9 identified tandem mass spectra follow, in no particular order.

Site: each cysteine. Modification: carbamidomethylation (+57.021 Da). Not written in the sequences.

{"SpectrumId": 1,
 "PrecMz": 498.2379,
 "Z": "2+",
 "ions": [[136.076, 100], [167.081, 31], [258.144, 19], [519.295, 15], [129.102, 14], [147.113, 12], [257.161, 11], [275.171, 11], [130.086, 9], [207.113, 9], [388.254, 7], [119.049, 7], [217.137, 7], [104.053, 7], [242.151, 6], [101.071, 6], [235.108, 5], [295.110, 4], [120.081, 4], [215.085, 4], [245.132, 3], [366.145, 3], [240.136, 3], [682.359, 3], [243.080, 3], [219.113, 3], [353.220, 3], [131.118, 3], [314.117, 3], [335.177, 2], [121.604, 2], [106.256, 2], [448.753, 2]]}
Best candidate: (-17.03)-QMAYMIQK [firm, 99%]
Mass error: -0.4 ppm; Observed mass: 994.461 Da; Order not shown by the fragments: Q1-M2
Fragment assignments: {"immonium Q": 101.071, "immonium M": 104.053, "y1-18": 129.102, "y1-17": 130.086, "immonium Y": 136.076, "y1": 147.113, "AY-28 internal": 207.113, "a2": 215.085, "MI-28 internal": 217.137, "AY internal": 235.108, "IQ internal": 242.151, "b2": 243.080, "MI internal": 245.132, "y2-18": 257.161, "y2-17": 258.144, "y2": 275.171, "YM internal": 295.110, "b3": 314.117, "y3": 388.254, "y4": 519.295, "y5": 682.359}

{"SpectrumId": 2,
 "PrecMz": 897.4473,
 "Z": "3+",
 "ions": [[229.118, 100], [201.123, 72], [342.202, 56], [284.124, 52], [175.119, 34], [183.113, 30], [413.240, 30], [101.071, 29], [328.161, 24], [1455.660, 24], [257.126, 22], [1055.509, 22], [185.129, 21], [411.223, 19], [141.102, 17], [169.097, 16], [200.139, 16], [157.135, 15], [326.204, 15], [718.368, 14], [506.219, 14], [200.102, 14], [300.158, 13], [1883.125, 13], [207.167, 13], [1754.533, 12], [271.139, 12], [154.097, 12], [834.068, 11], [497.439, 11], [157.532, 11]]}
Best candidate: DILAAQQVPADIADDVAEHLVESDR [good, 90%]
Mass error: +0.2 ppm; Observed mass: 2689.320 Da; Order not shown by the fragments: D1-I2, A5-I12, A13-V16, A17-H19, L20-V21, E22-D24
Fragment assignments: {"immonium Q": 101.071, "PA-28 internal": 141.102, "LA-28 internal": 157.135, "PA internal": 169.097, "y1": 175.119, "LA internal": 185.129, "AQ internal": 200.102, "a2": 201.123, "b2": 229.118, "QQ internal": 257.126, "AAQ internal": 271.139, "PAD internal": 284.124, "AQQ internal": 328.161, "b3": 342.202, "b4": 413.240, "y4": 506.219, "y6": 718.368, "y9": 1055.509, "y13": 1455.660}

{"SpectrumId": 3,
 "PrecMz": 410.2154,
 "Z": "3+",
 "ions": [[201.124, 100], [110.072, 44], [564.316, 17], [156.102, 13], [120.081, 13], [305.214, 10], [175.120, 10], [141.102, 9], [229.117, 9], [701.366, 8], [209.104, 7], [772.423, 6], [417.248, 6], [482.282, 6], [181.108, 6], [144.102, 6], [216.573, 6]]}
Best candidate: DIDLAHFIER [firm, 99%]
Mass error: -0.3 ppm; Observed mass: 1227.624 Da; Order not shown by the fragments: D1-I2, D3-L4, I8-E9
Fragment assignments: {"immonium H": 110.072, "immonium F": 120.081, "y1": 175.120, "AH-28 internal": 181.108, "a2": 201.124, "AH internal": 209.104, "b2": 229.117, "y3": 417.248, "y4": 564.316, "y5": 701.366, "y6": 772.423}

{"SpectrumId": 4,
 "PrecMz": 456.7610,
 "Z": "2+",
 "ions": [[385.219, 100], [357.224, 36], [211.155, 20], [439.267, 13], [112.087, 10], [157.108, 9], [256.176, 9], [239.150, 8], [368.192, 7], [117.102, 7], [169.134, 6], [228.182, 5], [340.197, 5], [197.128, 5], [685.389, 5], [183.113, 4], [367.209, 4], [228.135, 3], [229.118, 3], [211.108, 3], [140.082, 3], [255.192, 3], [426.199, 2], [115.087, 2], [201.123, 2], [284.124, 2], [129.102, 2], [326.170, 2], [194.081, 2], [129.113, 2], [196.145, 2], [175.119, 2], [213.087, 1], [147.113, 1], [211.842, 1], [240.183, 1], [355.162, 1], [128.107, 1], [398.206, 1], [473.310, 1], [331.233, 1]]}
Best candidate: VQPDAAALK [good, 90%]
Mass error: -0.2 ppm; Observed mass: 911.507 Da; Order not shown by the fragments: V1-Q2, P3-D4, A7-L8
Fragment assignments: {"y1-18": 129.102, "y1": 147.113, "b2-17": 211.108, "b2": 228.135, "y3": 331.233, "y5": 473.310, "y7": 685.389}

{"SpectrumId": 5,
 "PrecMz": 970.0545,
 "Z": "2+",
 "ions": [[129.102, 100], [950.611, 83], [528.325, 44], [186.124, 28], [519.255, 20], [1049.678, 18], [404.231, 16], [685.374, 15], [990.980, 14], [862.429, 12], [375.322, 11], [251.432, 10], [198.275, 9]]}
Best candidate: AGKFDEEIVPVLIPQRK [good, 90%]
Mass error: +0.3 ppm; Observed mass: 1938.094 Da; Order not shown by the fragments: A1-F4, E6-I8, P10-I13, P14-K17
Fragment assignments: {"y1-18": 129.102, "GK internal": 186.124, "b4": 404.231, "b5": 519.255, "y4": 528.325, "y8": 950.611, "y9": 1049.678}

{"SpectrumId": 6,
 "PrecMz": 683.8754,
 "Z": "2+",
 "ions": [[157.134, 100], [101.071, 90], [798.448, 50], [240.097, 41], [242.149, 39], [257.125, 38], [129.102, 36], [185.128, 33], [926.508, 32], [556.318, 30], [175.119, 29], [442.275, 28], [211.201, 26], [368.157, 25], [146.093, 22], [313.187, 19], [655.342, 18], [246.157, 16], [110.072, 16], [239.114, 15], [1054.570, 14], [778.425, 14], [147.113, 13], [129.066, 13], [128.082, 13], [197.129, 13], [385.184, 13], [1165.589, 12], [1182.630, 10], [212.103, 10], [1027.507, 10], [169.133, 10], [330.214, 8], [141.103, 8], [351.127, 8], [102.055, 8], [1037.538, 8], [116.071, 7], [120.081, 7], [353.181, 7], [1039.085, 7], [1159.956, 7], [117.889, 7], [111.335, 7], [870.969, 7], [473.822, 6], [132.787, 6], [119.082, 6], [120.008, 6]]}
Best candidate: AIQQQIENPVAR [firm, 99%]
Mass error: -0.2 ppm; Observed mass: 1365.736 Da; Order not shown by the fragments: A1-I2, I6-E7, P9-V10
Fragment assignments: {"immonium Q": 101.071, "immonium E": 102.055, "a2": 157.134, "y1": 175.119, "b2": 185.128, "y2": 246.157, "b3": 313.187, "QQQ internal": 385.184, "y4": 442.275, "y5": 556.318, "y7": 798.448, "y8": 926.508, "y9-17": 1037.538, "y9": 1054.570, "y10-17": 1165.589, "y10": 1182.630}

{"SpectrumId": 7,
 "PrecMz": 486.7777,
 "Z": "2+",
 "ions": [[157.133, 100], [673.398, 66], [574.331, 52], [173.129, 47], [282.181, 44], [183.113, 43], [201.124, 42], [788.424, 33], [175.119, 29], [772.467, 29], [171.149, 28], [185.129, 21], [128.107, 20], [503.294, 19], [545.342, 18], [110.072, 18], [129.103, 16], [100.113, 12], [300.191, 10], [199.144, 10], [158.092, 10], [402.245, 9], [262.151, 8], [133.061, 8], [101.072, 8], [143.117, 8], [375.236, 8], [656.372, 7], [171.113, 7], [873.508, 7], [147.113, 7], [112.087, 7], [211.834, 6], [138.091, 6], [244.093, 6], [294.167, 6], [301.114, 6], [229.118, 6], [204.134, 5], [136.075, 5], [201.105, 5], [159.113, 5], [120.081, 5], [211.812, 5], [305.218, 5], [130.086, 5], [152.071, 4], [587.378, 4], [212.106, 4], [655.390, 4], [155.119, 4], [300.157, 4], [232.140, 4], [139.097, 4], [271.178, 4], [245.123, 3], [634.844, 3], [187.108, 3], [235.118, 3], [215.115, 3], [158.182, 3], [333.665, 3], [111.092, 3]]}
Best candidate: AIDQGLISR [firm, 99%]
Mass error: +0.9 ppm; Observed mass: 971.541 Da; Order not shown by the fragments: A1-I2, G5-L6
Fragment assignments: {"immonium Q": 101.072, "immonium R-17": 112.087, "a2": 157.133, "y1-17": 158.092, "y1": 175.119, "b2": 185.129, "y2-17": 245.123, "y2": 262.151, "b3": 300.157, "DQG internal": 301.114, "y3": 375.236, "y5": 545.342, "y6-18": 655.390, "y6-17": 656.372, "y6": 673.398, "y7": 788.424}

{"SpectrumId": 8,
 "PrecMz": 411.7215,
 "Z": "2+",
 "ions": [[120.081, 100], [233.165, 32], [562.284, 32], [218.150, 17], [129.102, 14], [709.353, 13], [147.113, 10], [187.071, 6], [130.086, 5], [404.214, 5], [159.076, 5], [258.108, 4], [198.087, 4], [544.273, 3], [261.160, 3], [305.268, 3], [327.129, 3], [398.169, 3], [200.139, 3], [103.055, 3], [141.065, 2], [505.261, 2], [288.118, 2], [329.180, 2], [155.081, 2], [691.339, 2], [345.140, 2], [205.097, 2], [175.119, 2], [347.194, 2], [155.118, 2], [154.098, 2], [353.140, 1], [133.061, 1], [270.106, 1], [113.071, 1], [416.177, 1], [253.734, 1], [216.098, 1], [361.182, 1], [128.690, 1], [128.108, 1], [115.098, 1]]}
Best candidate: LFGTGEAK [firm, 99%]
Mass error: +0.2 ppm; Observed mass: 821.428 Da; Order not shown by the fragments: none
Fragment assignments: {"immonium F": 120.081, "y1-18": 129.102, "y1-17": 130.086, "GT-18 internal": 141.065, "y1": 147.113, "GT internal": 159.076, "GE internal": 187.071, "GTG-18 internal": 198.087, "y2-18": 200.139, "FG internal": 205.097, "GTG internal": 216.098, "y2": 218.150, "a2": 233.165, "GEA internal": 258.108, "b2": 261.160, "TGE-18 internal": 270.106, "TGE internal": 288.118, "y3-18": 329.180, "GTGE internal": 345.140, "y3": 347.194, "y4": 404.214, "y5": 505.261, "y6-18": 544.273, "y6": 562.284, "y7-18": 691.339, "y7": 709.353}

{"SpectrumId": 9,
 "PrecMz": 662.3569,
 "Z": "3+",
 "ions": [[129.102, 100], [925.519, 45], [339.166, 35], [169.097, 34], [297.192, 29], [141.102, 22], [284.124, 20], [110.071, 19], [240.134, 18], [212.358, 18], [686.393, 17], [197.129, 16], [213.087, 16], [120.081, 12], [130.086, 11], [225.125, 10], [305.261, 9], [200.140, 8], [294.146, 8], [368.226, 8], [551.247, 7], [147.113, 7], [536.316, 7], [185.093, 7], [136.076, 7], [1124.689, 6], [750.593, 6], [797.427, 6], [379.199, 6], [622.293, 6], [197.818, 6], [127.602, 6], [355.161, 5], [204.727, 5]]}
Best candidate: (-17.03)-QLNPDAAAPAKPAAPAGTGRK [good, 90%]
Mass error: -0.1 ppm; Observed mass: 1984.049 Da; Order not shown by the fragments: Q1-L2, P4-D5, A7-K11, P12-A14, P15-R20
Fragment assignments: {"y1-18": 129.102, "y1-17": 130.086, "y1": 147.113, "a2": 197.129, "b2": 225.125, "AAP internal": 240.134, "PDA internal": 284.124, "PAK internal": 297.192, "b3": 339.166, "PDAA internal": 355.161, "PAKPAA internal": 536.316, "b5": 551.247, "b6": 622.293, "y7": 686.393, "y10": 925.519}

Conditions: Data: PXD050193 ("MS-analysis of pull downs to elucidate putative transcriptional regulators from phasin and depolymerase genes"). Species of origin: Cupriavidus necator H16. Promoter pull-down assays with crude protein extracts of a Ralstonia eutropha (Cupriavidus necator) H16-derived PHA copolymer-producing strain were used to find putative transcriptional regulators of the phasin gene phaP1 and the depolymerase genes phaZ3 and phaZ5. Extracts came from the growth phase (24 h, basal PHA) and the PHA-accumulation phase (72 h) on canola oil. The sample was digested using trypsin. Instrument for these spectra: Q Exactive HF. Fragments with a clear isotope pattern were recalculated as singly charged ions.